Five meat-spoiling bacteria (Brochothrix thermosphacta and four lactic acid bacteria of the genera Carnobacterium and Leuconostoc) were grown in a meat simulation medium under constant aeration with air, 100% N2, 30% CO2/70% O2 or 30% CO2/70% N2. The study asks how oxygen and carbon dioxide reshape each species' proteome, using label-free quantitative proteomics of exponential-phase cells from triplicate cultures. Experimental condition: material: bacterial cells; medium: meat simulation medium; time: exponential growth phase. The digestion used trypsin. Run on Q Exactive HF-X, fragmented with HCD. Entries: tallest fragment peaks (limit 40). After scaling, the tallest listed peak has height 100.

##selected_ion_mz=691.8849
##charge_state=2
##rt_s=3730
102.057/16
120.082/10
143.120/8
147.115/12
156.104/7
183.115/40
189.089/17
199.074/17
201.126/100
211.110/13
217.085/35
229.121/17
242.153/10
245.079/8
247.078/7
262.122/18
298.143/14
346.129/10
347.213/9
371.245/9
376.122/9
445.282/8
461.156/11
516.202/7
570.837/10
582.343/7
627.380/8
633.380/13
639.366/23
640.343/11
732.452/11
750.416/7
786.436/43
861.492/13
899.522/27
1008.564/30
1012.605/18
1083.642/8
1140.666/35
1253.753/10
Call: GFGIFEVYVPVR [0.99]
Calculated monoisotopic mass: 1381.7394 Da; Precursor error: +11.4 ppm; Matched intensity: 17%; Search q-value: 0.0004; Protein's organism: Carnobacterium maltaromaticum
Annotated peaks: 1008.564 y8, 262.122 b3, 102.057 immonium E, 861.492 y7, 633.380 y5, 732.452 y6, 120.082 immonium F, 371.245 y3
Likely co-fragmented peptide: EVSEEDMLGALLFGHNAIK (3+), giving 147.115 y1, 229.121 b2, 445.282 y4, 582.343 y5, 639.366 y6, 786.436 y7, 899.522 y8, 1012.605 y9, 1083.642 y10, 1140.666 y11, 1253.753 y12